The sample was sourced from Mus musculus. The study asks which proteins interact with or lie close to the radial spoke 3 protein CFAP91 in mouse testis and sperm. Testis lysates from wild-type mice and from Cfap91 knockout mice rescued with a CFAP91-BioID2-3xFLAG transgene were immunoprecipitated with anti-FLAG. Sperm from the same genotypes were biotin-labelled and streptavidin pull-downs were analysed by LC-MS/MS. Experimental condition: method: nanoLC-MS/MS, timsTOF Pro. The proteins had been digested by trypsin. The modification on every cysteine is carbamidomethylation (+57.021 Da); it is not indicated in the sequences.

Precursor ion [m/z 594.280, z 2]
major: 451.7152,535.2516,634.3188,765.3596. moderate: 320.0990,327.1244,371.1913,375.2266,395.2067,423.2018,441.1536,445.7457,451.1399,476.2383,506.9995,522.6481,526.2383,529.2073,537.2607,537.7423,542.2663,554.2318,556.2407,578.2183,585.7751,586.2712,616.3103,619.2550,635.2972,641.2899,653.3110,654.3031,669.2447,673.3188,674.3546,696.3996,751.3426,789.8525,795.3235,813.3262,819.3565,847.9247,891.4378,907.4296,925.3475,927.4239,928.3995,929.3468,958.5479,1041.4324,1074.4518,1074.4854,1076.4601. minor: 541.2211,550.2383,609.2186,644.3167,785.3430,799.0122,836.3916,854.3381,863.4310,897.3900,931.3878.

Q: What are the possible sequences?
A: IDGHMVCLDK
Match confidence: 0.99

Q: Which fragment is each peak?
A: [(375.2266, "y3 +LDK"), (535.2516, "y4 +C"), (634.3188, "y5 +V"), (765.3596, "y6 +M"), (451.7152, "y7++ +H"), (1074.4854, "y9 +DG"), (537.7423, "y9++"), (423.2018, "b4"), (554.2318, "b5 +M"), (653.3110, "b6 +V"), (813.3262, "b7 +C"), (1041.4324, "b9 +LD"), (616.3103, "y5-H2O"), (635.2972, "b6-H2O"), (795.3235, "b7-H2O"), (785.3430, "a7"), (585.7751, "precursor-NH3++"), (441.1536, "int. DGHM"), (586.2712, "precursor-NH3++ isotope")]

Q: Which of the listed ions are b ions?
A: b4, b5, b6, b7 and b9.

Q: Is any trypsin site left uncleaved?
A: Zero.